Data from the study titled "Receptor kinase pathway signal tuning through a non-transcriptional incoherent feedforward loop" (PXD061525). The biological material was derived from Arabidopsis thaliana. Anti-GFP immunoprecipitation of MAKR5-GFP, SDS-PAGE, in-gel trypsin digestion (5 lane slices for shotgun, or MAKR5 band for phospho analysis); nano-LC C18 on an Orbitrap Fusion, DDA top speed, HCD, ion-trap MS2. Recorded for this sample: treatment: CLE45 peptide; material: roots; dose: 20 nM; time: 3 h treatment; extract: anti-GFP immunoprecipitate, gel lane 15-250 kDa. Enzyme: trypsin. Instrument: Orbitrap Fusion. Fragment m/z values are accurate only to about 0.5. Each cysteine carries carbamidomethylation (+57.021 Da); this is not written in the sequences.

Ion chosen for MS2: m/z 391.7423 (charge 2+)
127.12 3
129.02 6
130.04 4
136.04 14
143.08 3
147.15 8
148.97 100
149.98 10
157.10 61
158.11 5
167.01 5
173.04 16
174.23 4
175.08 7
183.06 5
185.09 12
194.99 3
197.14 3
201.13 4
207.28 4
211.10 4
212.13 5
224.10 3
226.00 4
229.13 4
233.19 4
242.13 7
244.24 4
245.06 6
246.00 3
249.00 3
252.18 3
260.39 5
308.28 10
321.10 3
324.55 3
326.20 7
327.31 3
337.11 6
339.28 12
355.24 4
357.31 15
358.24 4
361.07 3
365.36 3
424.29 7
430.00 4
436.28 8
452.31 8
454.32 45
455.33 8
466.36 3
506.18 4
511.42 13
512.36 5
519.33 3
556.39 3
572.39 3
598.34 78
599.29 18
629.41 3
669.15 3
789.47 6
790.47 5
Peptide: AISGPPLK
Confidence: near certain
Modified residues: none
Chemical formula: C36H63N9O10
Calculated mass: 781.4698 Da
Bond coverage: 5 of 7
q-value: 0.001
Neutral mass: 781.470 Da
Order not shown by the fragments: A1-I2, P6-L7
Fragment annotation:
127.12 3 unknown
129.02 6 unknown
130.04 4 unknown
136.04 14 unknown
143.08 3 unknown
147.15 8 y1
148.97 100 unknown
149.98 10 unknown
157.10 61 a2
158.11 5 unknown
167.01 5 unknown
173.04 16 unknown
174.23 4 unknown
175.08 7 unknown
183.06 5 unknown
185.09 12 b2
194.99 3 unknown
197.14 3 unknown
201.13 4 unknown
207.28 4 unknown
211.10 4 unknown
212.13 5 unknown
224.10 3 unknown
226.00 4 unknown
229.13 4 unknown
233.19 4 unknown
242.13 7 unknown
244.24 4 a3
245.06 6 unknown
246.00 3 unknown
249.00 3 unknown
252.18 3 unknown
260.39 5 unknown
308.28 10 unknown
321.10 3 unknown
324.55 3 unknown
326.20 7 unknown
327.31 3 unknown
337.11 6 unknown
339.28 12 y3-18
355.24 4 unknown
357.31 15 y3
358.24 4 y3 M+1
361.07 3 unknown
365.36 3 unknown
424.29 7 unknown
430.00 4 unknown
436.28 8 y4-18
452.31 8 unknown
454.32 45 y4
455.33 8 y4 M+1
466.36 3 unknown
506.18 4 unknown
511.42 13 y5
512.36 5 y5 M+1
519.33 3 unknown
556.39 3 unknown
572.39 3 unknown
598.34 78 y6
599.29 18 y6 M+1
629.41 3 unknown
669.15 3 unknown
789.47 6 unknown
790.47 5 unknown